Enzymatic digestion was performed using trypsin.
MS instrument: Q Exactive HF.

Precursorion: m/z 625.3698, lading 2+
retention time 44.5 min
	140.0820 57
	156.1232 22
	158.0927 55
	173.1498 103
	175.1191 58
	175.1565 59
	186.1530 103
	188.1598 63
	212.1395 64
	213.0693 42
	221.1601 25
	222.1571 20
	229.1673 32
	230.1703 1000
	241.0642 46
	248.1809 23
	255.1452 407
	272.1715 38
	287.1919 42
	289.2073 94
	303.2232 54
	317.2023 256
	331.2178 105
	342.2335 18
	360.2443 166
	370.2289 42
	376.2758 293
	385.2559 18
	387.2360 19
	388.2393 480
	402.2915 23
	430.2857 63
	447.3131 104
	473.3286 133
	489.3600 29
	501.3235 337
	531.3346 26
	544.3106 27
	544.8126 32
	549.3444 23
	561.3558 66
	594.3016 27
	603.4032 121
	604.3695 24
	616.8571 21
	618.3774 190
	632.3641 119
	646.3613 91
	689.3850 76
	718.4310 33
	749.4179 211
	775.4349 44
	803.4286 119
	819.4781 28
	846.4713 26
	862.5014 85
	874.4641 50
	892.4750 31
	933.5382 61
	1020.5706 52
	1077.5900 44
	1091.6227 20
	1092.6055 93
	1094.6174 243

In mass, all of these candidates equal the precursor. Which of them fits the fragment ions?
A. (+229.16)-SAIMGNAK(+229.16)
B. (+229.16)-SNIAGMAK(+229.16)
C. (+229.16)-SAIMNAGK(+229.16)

Pick A, (+229.16)-SAIMGNAK(+229.16). The counts of b and y ions that match are 14 for A, 6 for B and 10 for C.

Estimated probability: 0.99
Peaks accounted for: 230.1703 is tag ion | 388.2393 is b2 | 501.3235 is b3 | 376.2758 is y1 | 317.2023 is b1 | 749.4179 is y5 | 618.3774 is y4 | 360.2443 is a2 | 473.3286 is a3 | 803.4286 is b6 | 632.3641 is b4 | 447.3131 is y2 | 289.2073 is a1 | 862.5014 is y6 | 689.3850 is b5 | 561.3558 is y3 | 430.2857 is y2-NH3 | 933.5382 is y7 | 874.4641 is b7 | 775.4349 is a6 | 370.2289 is b2-H2O | 846.4713 is a7 | 604.3695 is a4 | 616.8571 is p-NH3^2+